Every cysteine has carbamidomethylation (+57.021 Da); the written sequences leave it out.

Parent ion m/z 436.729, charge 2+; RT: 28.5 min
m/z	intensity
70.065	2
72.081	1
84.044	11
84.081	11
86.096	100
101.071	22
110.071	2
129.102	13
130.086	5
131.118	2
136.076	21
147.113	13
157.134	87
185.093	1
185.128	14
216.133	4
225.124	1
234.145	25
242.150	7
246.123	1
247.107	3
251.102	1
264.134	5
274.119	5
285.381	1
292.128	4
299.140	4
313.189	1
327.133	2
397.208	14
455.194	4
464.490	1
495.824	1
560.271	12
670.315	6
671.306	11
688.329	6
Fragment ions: 84.044 (Imm-Q-NH3), 84.081 (Imm-K-NH3), 86.096 (Imm-L/I), 101.071 (Imm-Q), 129.102 (y1-H2O), 130.086 (y1-NH3), 136.076 (Imm-Y), 147.113 (y1), 157.134 (a2), 185.128 (b2), 216.133 (y2-H2O), 234.145 (y2), 242.150 (internal-LQ), 251.102 (internal-YS), 264.134 (internal-QY-CO), 292.128 (internal-QY), 299.140 (internal-YY-CO), 313.189 (b3), 327.133 (internal-YY), 397.208 (y3), 455.194 (internal-QYY), 560.271 (y4), 670.315 (y5-H2O), 671.306 (y5-NH3), 688.329 (y5)
Call: ALQYYSK - good; else AIQYYSK - speculative
The sequence fits with Ile and with Leu.
Modified residues: none
Molecular formula: C41H61N9O12
Theoretical neutral mass: 871.4440 Da
Intensity explained: 95%
Backbone bonds with an ion: 5 of 6
Observed mass: 871.443 Da

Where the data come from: Sample details: organism: Helicobacter pylori. enzyme=trypsin.